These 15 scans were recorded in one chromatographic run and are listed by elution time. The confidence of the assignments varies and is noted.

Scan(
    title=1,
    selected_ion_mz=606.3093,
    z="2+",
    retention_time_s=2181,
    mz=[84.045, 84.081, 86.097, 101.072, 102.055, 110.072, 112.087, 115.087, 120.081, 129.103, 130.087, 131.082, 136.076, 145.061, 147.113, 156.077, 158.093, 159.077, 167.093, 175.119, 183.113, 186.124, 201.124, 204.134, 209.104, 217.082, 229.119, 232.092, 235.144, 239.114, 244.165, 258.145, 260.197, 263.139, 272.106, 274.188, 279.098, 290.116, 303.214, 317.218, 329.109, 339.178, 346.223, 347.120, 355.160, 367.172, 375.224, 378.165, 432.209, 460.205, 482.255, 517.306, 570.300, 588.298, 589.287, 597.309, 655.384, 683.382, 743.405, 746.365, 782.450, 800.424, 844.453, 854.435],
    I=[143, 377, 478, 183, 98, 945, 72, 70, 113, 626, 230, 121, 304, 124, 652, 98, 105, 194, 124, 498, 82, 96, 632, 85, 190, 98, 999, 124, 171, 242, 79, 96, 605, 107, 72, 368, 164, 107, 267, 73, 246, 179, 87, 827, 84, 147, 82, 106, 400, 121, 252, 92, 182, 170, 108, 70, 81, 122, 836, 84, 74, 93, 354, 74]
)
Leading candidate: no reliable match

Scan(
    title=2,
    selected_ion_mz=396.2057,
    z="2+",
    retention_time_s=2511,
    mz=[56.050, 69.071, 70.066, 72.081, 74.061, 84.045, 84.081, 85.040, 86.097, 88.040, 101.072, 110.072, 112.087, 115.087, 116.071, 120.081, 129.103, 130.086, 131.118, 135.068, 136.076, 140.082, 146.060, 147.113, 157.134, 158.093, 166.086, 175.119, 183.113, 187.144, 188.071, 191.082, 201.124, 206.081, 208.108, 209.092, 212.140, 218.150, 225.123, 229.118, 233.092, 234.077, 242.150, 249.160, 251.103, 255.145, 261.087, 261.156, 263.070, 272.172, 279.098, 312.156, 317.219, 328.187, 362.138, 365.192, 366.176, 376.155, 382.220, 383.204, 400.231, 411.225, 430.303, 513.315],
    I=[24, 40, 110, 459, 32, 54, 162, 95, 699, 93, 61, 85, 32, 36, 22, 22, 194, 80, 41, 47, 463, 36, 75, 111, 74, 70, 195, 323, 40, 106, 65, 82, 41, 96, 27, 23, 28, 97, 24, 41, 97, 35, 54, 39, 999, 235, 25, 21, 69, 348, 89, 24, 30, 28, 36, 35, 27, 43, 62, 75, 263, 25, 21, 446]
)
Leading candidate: unknown

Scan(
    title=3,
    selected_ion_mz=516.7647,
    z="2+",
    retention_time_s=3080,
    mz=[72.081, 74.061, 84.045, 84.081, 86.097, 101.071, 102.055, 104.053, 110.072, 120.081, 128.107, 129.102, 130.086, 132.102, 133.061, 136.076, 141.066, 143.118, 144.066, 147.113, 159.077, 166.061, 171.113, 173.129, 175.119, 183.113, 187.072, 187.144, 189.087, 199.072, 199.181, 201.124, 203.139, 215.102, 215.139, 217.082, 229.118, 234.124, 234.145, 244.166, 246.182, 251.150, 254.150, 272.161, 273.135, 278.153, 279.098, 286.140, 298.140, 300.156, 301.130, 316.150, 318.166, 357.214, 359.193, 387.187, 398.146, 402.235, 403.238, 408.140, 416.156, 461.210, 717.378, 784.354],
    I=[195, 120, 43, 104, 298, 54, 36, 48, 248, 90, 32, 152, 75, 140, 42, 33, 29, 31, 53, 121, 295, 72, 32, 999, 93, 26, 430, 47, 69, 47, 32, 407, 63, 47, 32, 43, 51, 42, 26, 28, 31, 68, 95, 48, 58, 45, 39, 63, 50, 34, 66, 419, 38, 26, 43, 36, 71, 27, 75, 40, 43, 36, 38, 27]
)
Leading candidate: DTVGADVEVK
Certainty: 45%
Other possibilities: n/a
Peak identities: 72.081 is immonium V; 74.061 is immonium T; 84.045 is immonium E-H2O; 84.081 is immonium K-NH3; 102.055 is immonium E; 129.102 is y1-H2O; 130.086 is y1-NH3; 147.113 is y1; 189.087 is a2; 199.072 is b2-H2O; 217.082 is b2; 246.182 is y2; 298.140 is b3-H2O; 316.150 is b3; 357.214 is y3-H2O; 359.193 is y7^2; 717.378 is y7

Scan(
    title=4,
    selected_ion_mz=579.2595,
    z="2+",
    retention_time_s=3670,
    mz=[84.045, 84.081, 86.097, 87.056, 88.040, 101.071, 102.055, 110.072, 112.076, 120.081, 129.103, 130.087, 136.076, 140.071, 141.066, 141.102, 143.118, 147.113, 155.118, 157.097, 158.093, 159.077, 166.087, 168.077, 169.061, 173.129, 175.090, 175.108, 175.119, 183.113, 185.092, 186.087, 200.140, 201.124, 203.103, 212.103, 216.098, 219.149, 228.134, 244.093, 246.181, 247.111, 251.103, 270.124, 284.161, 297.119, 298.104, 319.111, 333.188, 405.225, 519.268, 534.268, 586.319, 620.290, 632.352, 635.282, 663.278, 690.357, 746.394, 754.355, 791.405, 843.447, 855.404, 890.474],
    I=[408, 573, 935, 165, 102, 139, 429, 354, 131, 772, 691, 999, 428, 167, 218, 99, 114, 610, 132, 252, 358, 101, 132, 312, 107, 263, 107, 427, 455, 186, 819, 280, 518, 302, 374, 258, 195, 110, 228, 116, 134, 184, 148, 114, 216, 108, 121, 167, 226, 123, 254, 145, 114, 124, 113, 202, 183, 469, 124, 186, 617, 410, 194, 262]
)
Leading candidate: NEFFGDSDVK
Certainty: 65%
Other possibilities: n/a
Peak identities: 84.045 is immonium E-H2O; 84.081 is immonium K-NH3; 87.056 is a1; 88.040 is immonium D; 102.055 is immonium E; 120.081 is immonium F; 129.103 is y1-H2O; 130.087 is y1-NH3; 147.113 is y1; 216.098 is a2; 244.093 is b2; 246.181 is y2; 620.290 is y6

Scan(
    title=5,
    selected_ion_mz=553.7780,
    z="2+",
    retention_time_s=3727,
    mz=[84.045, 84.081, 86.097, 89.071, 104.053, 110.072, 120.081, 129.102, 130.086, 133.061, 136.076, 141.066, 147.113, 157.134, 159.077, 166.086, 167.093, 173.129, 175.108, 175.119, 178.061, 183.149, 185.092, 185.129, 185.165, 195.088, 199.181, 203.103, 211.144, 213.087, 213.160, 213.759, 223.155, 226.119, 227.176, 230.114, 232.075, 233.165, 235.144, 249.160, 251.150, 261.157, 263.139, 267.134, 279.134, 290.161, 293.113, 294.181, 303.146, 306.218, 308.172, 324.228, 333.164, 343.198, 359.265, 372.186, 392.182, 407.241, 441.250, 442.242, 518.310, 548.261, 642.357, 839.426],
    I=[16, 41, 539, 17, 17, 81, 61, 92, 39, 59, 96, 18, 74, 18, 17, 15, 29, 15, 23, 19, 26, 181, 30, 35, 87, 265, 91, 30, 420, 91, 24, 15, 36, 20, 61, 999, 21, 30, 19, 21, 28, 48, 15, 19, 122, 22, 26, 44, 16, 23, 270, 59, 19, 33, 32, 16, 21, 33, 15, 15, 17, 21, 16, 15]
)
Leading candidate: unknown

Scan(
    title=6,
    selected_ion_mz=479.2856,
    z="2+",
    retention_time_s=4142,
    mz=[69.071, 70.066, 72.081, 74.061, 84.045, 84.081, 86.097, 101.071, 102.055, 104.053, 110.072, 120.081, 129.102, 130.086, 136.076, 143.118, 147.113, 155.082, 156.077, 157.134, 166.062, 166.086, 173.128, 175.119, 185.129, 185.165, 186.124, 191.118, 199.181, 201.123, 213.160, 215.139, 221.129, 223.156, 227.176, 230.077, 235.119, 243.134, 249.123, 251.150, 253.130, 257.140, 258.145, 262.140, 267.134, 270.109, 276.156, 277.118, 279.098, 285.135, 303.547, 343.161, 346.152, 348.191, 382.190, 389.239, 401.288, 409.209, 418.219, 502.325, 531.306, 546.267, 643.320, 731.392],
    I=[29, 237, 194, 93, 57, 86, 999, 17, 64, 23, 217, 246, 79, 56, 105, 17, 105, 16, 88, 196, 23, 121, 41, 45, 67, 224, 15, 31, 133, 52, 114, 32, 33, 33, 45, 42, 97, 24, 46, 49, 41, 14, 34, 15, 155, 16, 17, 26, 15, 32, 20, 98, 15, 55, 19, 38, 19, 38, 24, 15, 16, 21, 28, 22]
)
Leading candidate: ILNDILEK
Certainty: 75%
Other possibilities: n/a
Peak identities: 84.045 is immonium E-H2O; 84.081 is immonium K-NH3; 86.097 is immonium L/I; 102.055 is immonium E; 129.102 is y1-H2O; 130.086 is y1-NH3; 147.113 is y1; 199.181 is a2; 227.176 is b2; 258.145 is y2-H2O; 276.156 is y2; 343.161 is internal-LND; 389.239 is y3; 502.325 is y4; 731.392 is y6

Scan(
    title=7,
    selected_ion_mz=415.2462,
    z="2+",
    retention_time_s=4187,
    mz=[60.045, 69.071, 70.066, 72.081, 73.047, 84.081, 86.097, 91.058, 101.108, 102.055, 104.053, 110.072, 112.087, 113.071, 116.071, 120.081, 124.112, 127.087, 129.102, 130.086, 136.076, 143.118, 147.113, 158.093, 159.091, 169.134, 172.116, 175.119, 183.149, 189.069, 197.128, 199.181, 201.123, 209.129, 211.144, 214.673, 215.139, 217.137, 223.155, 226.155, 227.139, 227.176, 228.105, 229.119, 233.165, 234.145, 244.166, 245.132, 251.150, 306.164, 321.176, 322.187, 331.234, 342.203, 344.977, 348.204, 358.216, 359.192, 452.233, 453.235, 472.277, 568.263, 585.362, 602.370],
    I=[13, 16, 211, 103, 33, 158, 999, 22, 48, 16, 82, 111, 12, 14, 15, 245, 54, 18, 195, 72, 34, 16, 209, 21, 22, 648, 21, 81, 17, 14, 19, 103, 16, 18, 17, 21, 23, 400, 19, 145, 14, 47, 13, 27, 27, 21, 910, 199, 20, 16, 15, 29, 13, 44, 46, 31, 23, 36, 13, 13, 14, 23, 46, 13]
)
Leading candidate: LMLIDPK
Certainty: 70%
Other possibilities: n/a
Peak identities: 70.066 is immonium P; 84.081 is immonium K-NH3; 86.097 is immonium L/I; 101.108 is immonium K; 104.053 is immonium M; 129.102 is y1-H2O; 130.086 is y1-NH3; 147.113 is y1; 199.181 is internal-LI-CO; 201.123 is internal-ID-CO; 217.137 is a2; 226.155 is y2-H2O; 227.139 is y2-NH3; 227.176 is internal-LI; 229.119 is internal-ID; 244.166 is y2; 245.132 is b2; 342.203 is internal-LID; 358.216 is b3; 359.192 is y3; 472.277 is y4; 585.362 is y5

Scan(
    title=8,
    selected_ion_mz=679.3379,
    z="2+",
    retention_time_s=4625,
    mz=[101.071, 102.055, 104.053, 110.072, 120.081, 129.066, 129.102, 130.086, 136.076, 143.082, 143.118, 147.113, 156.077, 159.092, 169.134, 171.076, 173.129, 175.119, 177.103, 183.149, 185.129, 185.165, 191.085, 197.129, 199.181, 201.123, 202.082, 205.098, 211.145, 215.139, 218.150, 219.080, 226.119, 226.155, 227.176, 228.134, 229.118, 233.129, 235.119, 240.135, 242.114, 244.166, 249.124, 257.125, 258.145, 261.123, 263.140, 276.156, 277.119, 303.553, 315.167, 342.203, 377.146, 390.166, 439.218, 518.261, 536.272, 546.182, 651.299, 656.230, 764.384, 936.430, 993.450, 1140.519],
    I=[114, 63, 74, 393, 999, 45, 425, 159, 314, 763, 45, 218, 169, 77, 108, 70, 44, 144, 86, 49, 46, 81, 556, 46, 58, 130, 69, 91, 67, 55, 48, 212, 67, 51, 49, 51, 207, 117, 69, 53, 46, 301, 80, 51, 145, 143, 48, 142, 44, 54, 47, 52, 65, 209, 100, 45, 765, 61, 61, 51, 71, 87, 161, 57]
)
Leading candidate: IDIVQWDEDPK
Certainty: 40%
Other possibilities: n/a
Peak identities: 101.071 is immonium Q; 102.055 is immonium E; 129.102 is y1-H2O; 130.086 is y1-NH3; 147.113 is y1; 159.092 is immonium W; 201.123 is a2; 226.155 is y2-H2O; 229.118 is b2; 244.166 is y2; 342.203 is b3

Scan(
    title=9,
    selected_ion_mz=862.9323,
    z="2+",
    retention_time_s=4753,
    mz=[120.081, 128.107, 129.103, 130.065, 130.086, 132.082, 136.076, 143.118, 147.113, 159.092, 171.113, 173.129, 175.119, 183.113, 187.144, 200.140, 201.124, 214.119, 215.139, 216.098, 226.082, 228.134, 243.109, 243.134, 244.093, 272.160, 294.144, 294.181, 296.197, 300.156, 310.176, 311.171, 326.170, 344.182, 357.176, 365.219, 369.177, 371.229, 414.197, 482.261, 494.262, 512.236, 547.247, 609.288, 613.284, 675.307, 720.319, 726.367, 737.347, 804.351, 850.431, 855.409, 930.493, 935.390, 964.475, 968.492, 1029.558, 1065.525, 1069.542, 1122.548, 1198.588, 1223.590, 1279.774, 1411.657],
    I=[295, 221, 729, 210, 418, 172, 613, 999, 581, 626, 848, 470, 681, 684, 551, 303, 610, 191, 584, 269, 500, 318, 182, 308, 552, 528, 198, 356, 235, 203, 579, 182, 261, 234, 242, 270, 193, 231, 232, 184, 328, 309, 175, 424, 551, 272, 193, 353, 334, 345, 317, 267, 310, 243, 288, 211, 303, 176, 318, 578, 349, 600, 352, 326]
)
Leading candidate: VTLGMTGTNLQDEAFK
Certainty: 99%
Other possibilities: n/a
Backbone bonds with an ion: 14 of 15
Peak identities: 120.081 is immonium F; 129.103 is y1-H2O; 130.086 is y1-NH3; 147.113 is y1; 173.129 is a2; 183.113 is b2-H2O; 201.124 is b2; 272.160 is internal-TLG; 294.181 is y2; 296.197 is b3-H2O; 357.176 is internal-LQD; 365.219 is y3; 371.229 is b4; 494.262 is y4; 609.288 is y5; 720.319 is y6-NH3; 737.347 is y6; 850.431 is y7; 964.475 is y8; 1065.525 is y9; 1122.548 is y10; 1223.590 is y11; 1411.657 is y13

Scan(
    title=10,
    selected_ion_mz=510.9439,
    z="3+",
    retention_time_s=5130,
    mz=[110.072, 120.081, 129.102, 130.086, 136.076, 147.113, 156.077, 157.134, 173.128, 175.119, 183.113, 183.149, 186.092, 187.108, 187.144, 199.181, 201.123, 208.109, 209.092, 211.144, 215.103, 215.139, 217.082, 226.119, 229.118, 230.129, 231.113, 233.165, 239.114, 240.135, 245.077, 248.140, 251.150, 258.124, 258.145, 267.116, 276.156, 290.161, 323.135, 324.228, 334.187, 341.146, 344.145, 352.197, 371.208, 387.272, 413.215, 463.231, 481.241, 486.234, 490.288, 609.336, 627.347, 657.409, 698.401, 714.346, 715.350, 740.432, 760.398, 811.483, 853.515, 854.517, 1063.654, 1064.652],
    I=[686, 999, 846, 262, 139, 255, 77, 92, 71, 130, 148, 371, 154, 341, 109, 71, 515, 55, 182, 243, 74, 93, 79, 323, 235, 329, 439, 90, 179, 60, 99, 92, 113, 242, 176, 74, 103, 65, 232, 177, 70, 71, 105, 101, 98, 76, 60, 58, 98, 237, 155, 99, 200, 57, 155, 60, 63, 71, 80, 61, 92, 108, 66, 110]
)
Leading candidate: IAASESVLSFLHEK
Certainty: 70%
Other possibilities: n/a
Peak identities: 110.072 is immonium H; 120.081 is immonium F; 129.102 is y1-H2O; 130.086 is y1-NH3; 147.113 is y1; 157.134 is a2; 258.145 is y2-H2O; 276.156 is y2; 413.215 is y3; 760.398 is y6
Likely co-fragmented peptide: QFLDLDNKPILIHTLEK [z=4] - 490.288 is y4; 627.347 is y5; 740.432 is y6; 853.515 is y7; 1063.654 is y9

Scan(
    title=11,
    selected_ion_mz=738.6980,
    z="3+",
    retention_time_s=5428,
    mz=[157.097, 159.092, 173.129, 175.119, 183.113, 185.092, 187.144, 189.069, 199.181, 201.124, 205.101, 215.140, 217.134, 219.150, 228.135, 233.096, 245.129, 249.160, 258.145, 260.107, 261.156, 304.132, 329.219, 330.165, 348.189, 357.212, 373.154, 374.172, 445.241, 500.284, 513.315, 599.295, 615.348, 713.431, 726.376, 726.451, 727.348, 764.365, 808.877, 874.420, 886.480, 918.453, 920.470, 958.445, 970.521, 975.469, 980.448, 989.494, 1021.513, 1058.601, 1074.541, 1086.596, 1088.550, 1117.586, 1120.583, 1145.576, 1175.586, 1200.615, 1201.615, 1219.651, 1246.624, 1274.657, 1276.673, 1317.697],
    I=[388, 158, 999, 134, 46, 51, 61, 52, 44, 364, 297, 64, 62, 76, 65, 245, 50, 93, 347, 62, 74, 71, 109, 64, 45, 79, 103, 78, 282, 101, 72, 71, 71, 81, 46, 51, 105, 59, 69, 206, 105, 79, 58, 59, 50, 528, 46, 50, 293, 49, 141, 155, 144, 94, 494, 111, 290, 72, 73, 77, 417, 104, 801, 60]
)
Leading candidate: unidentified

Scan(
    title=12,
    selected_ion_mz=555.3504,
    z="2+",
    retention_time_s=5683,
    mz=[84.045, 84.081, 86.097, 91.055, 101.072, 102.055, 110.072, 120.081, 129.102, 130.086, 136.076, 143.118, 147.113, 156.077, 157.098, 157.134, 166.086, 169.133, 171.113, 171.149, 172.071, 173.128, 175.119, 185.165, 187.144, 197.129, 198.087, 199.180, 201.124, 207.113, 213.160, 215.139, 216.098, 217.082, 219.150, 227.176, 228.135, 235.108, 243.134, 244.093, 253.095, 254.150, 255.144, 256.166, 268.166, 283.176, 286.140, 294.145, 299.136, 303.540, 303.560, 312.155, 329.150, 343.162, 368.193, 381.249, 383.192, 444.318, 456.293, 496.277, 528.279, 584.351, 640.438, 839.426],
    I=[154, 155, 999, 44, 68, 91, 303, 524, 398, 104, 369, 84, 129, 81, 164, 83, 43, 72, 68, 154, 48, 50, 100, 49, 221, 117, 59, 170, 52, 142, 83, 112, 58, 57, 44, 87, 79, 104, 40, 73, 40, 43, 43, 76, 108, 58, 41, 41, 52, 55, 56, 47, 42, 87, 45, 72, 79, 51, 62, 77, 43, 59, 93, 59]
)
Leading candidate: no reliable match

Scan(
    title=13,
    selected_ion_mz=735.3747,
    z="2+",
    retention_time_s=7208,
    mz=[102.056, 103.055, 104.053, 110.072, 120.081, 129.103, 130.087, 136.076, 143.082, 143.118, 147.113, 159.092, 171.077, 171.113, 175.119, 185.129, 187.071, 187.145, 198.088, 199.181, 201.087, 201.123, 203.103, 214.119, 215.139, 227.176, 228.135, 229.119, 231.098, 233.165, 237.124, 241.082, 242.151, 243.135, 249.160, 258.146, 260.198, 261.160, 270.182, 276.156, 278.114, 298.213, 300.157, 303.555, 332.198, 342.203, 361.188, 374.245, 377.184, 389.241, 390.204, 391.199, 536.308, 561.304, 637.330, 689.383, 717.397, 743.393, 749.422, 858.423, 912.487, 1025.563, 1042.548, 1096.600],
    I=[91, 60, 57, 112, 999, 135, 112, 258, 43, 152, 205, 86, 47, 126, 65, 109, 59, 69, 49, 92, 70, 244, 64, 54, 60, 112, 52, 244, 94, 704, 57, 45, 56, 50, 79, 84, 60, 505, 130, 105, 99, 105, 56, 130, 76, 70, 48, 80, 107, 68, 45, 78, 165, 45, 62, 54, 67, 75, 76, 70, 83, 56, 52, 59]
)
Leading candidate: not identified

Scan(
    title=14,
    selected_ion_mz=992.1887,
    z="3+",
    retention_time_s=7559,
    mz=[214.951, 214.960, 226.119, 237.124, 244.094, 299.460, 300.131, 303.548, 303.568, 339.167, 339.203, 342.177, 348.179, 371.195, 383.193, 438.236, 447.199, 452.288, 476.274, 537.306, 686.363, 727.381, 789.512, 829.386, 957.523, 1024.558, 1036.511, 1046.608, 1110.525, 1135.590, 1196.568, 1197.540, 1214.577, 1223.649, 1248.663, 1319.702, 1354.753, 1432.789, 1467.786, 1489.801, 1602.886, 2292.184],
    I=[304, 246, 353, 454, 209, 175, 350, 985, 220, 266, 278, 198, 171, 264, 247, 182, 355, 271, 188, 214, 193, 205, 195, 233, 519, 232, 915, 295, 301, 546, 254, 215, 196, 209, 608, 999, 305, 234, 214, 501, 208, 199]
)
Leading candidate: none found

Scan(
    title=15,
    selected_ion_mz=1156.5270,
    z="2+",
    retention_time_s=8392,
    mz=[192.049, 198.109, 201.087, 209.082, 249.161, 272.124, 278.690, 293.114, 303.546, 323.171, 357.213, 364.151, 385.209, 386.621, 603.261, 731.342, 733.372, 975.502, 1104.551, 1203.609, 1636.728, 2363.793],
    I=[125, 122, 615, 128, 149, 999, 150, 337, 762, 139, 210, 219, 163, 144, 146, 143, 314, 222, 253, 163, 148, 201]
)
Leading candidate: EYM(+15.99)QVDTPEFDEYM(+15.99)KKVK
Certainty: 60%
Other possibilities: n/a
Peak identities: 293.114 is b2; 1203.609 is y9

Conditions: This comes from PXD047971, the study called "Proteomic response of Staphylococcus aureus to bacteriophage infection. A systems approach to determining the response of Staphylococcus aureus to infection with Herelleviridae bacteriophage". The sample is from Staphylococcus aureus. Experimental condition: strain: SA191REV (sequence type 239); material: cells; medium: LB. Protease for the digest: trypsin. Instrument of acquisition: Q Exactive HF.